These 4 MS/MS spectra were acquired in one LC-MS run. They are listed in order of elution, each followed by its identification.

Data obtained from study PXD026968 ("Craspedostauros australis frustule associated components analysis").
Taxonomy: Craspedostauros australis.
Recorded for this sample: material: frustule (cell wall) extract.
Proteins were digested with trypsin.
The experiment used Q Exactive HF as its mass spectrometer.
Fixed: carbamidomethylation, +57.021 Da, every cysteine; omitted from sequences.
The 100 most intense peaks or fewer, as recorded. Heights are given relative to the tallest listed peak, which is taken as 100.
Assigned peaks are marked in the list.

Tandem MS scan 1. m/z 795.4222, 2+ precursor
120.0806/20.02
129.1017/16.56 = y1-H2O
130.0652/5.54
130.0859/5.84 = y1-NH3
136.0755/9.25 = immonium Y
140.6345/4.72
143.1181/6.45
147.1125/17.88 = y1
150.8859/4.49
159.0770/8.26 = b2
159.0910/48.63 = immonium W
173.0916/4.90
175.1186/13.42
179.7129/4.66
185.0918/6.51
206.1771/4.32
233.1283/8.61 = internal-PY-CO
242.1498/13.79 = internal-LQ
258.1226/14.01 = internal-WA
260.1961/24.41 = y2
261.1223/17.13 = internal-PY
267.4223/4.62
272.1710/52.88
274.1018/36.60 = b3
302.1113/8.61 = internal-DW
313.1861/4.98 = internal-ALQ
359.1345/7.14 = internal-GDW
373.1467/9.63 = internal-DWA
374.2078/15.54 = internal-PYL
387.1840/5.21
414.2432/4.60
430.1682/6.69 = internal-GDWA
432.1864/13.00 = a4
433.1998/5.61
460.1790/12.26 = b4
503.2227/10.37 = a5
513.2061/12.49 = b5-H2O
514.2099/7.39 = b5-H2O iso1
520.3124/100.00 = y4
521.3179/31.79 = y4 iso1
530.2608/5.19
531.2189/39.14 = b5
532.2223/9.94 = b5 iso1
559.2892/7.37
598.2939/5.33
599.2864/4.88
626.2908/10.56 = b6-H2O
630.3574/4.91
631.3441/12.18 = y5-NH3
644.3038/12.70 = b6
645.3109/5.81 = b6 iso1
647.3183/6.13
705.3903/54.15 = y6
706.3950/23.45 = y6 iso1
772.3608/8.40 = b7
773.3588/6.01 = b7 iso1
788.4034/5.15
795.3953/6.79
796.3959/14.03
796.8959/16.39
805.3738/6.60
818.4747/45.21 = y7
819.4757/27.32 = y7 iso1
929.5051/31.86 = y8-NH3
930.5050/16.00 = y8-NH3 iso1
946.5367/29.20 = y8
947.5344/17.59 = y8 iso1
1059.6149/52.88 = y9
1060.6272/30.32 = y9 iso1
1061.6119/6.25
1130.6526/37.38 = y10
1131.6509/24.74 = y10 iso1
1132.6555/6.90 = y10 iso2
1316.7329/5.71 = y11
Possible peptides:
1. TGDWALQLGQPYLK (firm)
Mass error: +3.1 ppm
Matched intensity: 80%
Bond coverage: 10 of 13
Observed mass: 1588.830 Da

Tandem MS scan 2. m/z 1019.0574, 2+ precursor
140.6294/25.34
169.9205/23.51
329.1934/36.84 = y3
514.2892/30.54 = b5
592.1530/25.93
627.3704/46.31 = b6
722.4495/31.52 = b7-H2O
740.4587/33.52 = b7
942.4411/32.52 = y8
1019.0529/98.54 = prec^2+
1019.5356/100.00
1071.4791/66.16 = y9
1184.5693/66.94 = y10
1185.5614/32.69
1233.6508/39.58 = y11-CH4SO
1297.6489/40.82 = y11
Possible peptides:
1. LAETVLLLLEEHVM[Oxidation]TPGR (good)
Mass error: +1.3 ppm
Matched intensity: 72%
Bond coverage: 7 of 17
Observed mass: 2036.100 Da

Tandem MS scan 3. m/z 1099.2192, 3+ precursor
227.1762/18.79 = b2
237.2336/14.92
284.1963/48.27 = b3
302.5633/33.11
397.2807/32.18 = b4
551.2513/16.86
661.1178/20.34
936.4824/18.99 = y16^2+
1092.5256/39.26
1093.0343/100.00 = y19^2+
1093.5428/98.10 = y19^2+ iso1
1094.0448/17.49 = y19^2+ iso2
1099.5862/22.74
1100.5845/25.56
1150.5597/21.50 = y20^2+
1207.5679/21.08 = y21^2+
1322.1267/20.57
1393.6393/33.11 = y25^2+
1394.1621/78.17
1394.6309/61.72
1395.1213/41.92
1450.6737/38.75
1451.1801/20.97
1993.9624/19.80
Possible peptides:
1. IIGLLGSNNNDPTDEWSDRDGNVLPLAPFR (good)
Mass error: +2.7 ppm
Matched intensity: 47%
Bond coverage: 8 of 29
Observed mass: 3294.636 Da

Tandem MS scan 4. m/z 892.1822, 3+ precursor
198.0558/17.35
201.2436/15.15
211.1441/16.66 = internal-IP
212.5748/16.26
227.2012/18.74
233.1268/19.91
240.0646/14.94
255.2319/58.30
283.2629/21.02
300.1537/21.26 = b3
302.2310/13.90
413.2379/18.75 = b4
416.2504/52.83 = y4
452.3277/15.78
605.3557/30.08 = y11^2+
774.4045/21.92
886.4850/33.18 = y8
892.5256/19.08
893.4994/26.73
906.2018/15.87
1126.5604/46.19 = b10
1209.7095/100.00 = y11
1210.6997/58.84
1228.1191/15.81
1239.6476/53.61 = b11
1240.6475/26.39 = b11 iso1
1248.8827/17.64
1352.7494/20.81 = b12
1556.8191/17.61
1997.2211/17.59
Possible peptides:
1. DAIIVQNKDELIIPLLLDELPTAK (good)
Mass error: +1.6 ppm
Matched intensity: 50%
Bond coverage: 8 of 23
Observed mass: 2673.525 Da